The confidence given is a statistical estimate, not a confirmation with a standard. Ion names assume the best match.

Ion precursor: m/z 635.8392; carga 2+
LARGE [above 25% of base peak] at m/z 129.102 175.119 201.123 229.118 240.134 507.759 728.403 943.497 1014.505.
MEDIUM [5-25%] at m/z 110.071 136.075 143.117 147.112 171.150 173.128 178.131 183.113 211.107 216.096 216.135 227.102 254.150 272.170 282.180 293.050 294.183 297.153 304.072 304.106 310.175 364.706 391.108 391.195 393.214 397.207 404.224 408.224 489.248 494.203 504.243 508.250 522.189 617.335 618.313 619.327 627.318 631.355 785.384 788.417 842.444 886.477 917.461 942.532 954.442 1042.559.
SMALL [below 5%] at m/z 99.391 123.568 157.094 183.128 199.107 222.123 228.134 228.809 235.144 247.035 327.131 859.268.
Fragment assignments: 175.119 -> y1 +R, 404.224 -> y3 +TQ, 631.355 -> y5 +NL, 728.403 -> y6 +P, 364.706 -> y6 2+, 842.444 -> y7 +N, 943.497 -> y8 +T, 1042.559 -> y9 +V, 229.118 -> b2 +EV, 211.107 -> b2-H2O, 310.175 -> b3-H2O, 201.123 -> a2, 627.318 -> parent-NH3 2+, 216.096 -> int TN, 228.134 -> int NL
Call: EVVTNPNLTQR
Assignment confidence: very strong
Other possibilities: none in contention
Mods: none
Molecular formula: C53H91N17O19
Calculated mass: 1269.6677 Da
Bonds covered: 7 of 10
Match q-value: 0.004
Order not shown by the fragments: E1-V2, N7-L8, T9-Q10

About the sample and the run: The material is from Maribacter sp. MAR_2009_72. Cells pelleted, bead-beating lysis, short SDS-PAGE run, in-gel trypsin digestion, C18 desalting; EASY-nLC 1200 with self-packed C18 column, 85 min gradient, Q Exactive HF data-dependent top 15 acquisition, label-free quantification. Conditions of this sample: strain: MAR_2009_72 (DSM 29384); material: cells; medium: HaHa_100V with 0.3 g/L casamino acids; treatment: galactose; dose: 2 g/L; time: harvest at OD600 0.25. Proteins were proteolysed with trypsin. Fragmentation: HCD; instrument: Q Exactive HF.